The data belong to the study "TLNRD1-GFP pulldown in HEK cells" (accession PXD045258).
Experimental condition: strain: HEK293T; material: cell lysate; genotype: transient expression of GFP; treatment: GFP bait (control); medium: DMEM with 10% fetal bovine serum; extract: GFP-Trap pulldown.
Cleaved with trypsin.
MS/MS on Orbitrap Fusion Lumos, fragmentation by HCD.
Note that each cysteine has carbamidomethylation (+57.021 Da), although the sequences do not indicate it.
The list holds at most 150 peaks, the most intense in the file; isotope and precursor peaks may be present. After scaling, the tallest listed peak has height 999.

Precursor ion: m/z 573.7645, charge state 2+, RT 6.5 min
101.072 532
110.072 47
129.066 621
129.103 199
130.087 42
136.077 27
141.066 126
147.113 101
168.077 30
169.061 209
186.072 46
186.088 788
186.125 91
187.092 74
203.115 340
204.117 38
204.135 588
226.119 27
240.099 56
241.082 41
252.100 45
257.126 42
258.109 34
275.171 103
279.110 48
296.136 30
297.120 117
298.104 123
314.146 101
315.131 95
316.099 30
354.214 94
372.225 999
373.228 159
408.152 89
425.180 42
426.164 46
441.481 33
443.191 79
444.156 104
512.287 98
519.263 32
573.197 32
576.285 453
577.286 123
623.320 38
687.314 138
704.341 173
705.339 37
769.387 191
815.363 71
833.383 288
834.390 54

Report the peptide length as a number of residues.
The peptide has 12 residues.

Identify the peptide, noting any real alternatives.
GAGQEQGM[Oxidation]PAGK (confident, 99%)

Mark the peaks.
| m/z | ion |
|---|---|
| 101.072 | a2 |
| 129.066 | b2 |
| 129.103 | y1-H2O |
| 130.087 | y1-NH3 |
| 147.113 | y1 |
| 168.077 | b3-H2O |
| 186.088 | b3 |
| 186.125 | y2-H2O |
| 187.092 | b3 iso1 |
| 204.135 | y2 |
| 226.119 | PAG internal |
| 240.099 | QE-H2O internal |
| 257.126 | AGQ internal |
| 258.109 | QE internal |
| 275.171 | y3 |
| 296.136 | b4-H2O |
| 297.120 | b4-NH3 |
| 314.146 | b4 |
| 315.131 | GQE internal |
| 354.214 | y4-H2O |
| 372.225 | y4 |
| 373.228 | y4 iso1 |
| 425.180 | b5-H2O |
| 426.164 | b5-NH3 |
| 443.191 | b5 |
| 512.287 | y6-CH4SO |
| 519.263 | y5 |
| 576.285 | y6 |
| 577.286 | y6 iso1 |
| 687.314 | y7-NH3 |
| 704.341 | y7 |
| 705.339 | y7 iso1 |
| 769.387 | y8-CH4SO |
| 833.383 | y8 |
| 834.390 | y8 iso1 |

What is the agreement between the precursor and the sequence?
Using the theoretical m/z of 573.7640, one obtains an error of +0.8 ppm.

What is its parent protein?
Probable RNA-binding protein 19 (RBM19, Q9Y4C8), residues 260 to 271.

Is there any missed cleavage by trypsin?
None present.